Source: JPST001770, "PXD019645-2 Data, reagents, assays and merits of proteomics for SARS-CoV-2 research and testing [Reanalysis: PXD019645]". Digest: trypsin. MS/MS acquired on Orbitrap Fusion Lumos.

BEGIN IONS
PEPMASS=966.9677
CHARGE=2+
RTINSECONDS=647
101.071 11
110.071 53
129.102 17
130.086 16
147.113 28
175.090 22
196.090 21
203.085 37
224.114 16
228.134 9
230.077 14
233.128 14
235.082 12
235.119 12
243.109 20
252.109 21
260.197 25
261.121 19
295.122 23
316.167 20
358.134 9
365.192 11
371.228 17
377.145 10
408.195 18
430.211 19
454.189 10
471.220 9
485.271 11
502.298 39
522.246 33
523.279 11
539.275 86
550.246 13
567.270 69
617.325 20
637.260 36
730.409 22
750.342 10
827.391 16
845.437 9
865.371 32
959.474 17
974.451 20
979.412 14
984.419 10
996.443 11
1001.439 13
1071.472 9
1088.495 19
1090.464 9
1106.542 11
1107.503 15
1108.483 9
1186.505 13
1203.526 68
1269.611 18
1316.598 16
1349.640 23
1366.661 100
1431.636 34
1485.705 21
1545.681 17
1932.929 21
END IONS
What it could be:
#1 MALNHPYFNDLDNQIK | confident
Theoretical neutral mass: 1931.9200 Da
Precursor error: +0.4 ppm
Matched intensity: 83%
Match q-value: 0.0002
Ions assigned: 147.113 -> y1, 260.197 -> y2, 502.298 -> y4, 617.325 -> y5, 730.409 -> y6, 845.437 -> y7, 959.474 -> y8, 1106.542 -> y9, 1269.611 -> y10, 1366.661 -> y11, 203.085 -> b2, 316.167 -> b3, 430.211 -> b4, 567.270 -> b5, 827.391 -> b7, 974.451 -> b8, 1088.495 -> b9, 1203.526 -> b10, 1316.598 -> b11, 1431.636 -> b12, 1545.681 -> b13, 129.102 -> y1-H2O, 130.086 -> y1-NH3, 371.228 -> y3-NH3, 485.271 -> y4-NH3, 1349.640 -> y11-NH3, 1485.705 -> y12-H2O, 550.246 -> b5-NH3, 1071.472 -> b9-NH3, 1186.505 -> b10-NH3, 175.090 -> a2, 539.275 -> a5, 1932.929 -> precursor, 224.114 -> int(NH-CO), 228.134 -> int(LN), 230.077 -> int(ND), 233.128 -> int(PY-CO), 235.119 -> int(HP), 243.109 -> int(NQ), 252.109 -> int(NH), 261.121 -> int(PY), 358.134 -> int(DNQ), 365.192 -> int(LNH), 377.145 -> int(FND), 471.220 -> int(LDNQ), 637.260 -> int(PYFND), 750.342 -> int(PYFNDL), 101.071 -> Imm-Q, 110.071 -> Imm-H